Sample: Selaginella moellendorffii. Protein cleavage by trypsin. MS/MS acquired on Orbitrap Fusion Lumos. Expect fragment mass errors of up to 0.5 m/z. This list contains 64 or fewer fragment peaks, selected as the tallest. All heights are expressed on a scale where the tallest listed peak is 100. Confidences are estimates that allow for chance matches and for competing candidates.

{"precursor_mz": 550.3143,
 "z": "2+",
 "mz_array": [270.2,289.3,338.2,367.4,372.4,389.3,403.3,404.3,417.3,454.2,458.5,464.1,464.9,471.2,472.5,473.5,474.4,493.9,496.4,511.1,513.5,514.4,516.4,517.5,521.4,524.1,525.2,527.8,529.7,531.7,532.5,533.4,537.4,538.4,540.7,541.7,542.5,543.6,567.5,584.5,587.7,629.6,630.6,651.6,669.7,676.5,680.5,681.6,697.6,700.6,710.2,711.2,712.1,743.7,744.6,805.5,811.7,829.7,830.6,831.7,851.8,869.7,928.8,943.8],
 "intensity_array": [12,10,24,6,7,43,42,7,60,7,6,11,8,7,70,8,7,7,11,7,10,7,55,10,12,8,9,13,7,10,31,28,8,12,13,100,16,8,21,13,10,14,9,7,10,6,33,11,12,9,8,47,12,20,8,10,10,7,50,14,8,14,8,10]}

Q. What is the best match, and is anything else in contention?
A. GVLSNLLNNR [near certain]

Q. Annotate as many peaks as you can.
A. 270.2 = b3; 289.3 = y2; 372.4 = y6++; 403.3 = y3; 404.3 = y3 iso1; 454.2 = b5-NH3; 472.5 = y8++; 516.4 = y4; 517.5 = y4 iso1; 541.7 = precursor-H2O++; 567.5 = b6-NH3; 584.5 = b6; 629.6 = y5; 697.6 = b7; 743.7 = y6; 744.6 = y6 iso1; 811.7 = b8; 830.6 = y7; 831.7 = y7 iso1; 943.8 = y8

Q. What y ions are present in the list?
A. y2, y3, y4, y5, y6, y7 and y8.

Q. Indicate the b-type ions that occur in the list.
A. b3, b6, b7 and b8.